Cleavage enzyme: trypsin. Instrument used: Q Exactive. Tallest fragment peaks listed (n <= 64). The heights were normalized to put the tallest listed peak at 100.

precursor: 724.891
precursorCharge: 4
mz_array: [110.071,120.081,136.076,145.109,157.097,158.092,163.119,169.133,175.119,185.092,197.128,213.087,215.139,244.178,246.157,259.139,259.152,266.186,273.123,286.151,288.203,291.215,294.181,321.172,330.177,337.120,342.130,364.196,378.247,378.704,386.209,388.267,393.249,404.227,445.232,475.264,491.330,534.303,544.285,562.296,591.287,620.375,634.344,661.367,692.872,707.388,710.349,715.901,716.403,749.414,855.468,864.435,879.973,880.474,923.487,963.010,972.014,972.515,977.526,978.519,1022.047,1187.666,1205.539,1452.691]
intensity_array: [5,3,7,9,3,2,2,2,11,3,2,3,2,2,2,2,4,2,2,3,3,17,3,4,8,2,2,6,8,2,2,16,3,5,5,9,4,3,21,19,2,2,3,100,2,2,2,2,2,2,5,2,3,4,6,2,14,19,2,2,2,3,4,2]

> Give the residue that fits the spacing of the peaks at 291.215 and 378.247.
The spacing of 87.032 matches serine (S), whose residue mass is 87.032.

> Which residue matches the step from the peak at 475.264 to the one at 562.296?
With a residue mass of 87.032, serine (S) matches the gap of 87.032.

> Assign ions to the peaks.
145.109: whole tag; 246.157: b1; 291.215: y1; 294.181: internal PPV; 378.247: y2; 393.249: internal PPVV; 404.227: b3; 475.264: b4; 491.330: y3; 534.303: a5; 544.285: b5-H2O; 562.296: b5; 620.375: y4; 707.388: y11-NH3++; 715.901: y11++; 716.403: y11++ iso1; 749.414: y5; 855.468: b8; 879.973: y14++; 880.474: y14++ iso1; 923.487: y15++; 963.010: y16-H2O++; 972.014: y16++; 972.515: y16++ iso1; 977.526: y7; 1187.666: y9

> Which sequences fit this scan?
[iTRAQ4plex]-TSAASPPVVPSAEQSRPIVEEELSK[iTRAQ4plex]
Assignment confidence: 0.99

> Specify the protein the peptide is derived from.
Protein phosphatase 1, regulatory (inhibitor) subunit 2, pseudogene 5 (Ppp1r2-ps5, A0ABA7IW32), residues 128 to 152 (other genes whose proteins hold it: 1).

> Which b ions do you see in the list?
b1, b3, b4, b5 and b8.